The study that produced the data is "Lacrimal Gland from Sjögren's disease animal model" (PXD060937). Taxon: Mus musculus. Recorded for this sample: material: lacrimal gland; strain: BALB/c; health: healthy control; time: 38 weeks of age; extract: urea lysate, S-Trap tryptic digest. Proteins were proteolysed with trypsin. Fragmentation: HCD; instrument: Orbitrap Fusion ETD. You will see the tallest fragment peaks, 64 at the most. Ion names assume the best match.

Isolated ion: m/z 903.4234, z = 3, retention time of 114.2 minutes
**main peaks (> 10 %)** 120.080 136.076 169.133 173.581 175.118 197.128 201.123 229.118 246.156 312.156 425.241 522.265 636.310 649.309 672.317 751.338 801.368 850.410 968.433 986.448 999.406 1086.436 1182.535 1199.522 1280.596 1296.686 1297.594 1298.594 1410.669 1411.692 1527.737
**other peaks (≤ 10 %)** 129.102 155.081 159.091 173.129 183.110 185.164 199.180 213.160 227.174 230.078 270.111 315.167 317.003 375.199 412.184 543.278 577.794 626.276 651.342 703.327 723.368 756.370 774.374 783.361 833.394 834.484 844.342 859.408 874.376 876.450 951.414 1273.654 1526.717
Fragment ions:
* 120.08 = imm(F)
* 169.13 = int(PV-CO)
* 173.13 = a2
* 175.12 = y1
* 183.11 = b2-H2O
* 185.16 = int(LV-CO)
* 197.13 = int(PV)
* 201.12 = b2
* 213.16 = int(LV)
* 229.12 = int(DL)
* 230.08 = int(DN)
* 246.16 = y2
* 312.16 = int(PVD)
* 375.20 = y3
* 412.18 = b5-H2O
* 425.24 = int(PVDL)
* 522.27 = y4
* 543.28 = b6
* 636.31 = y5
* 672.32 = b7
* 751.34 = y6
* 783.36 = b8-H2O
* 801.37 = b8
* 833.39 = y7-NH3
* 850.41 = y7
* 968.43 = b10-H2O
* 986.45 = b10
* 999.41 = y8
* 1086.44 = y9
* 1199.52 = y10
* 1280.60 = y11-H2O
* 1297.59 = b13
* 1298.59 = y11
* 1410.67 = b14
* 1411.69 = y12
* 1526.72 = y13
Plausible peptides:
#1 ISN(+0.98)GGLEEGQPVDLVLSC(+45.99)VDNFEAR: 0.80
#2 other: 0.20
Observed mass: 2707.248 Da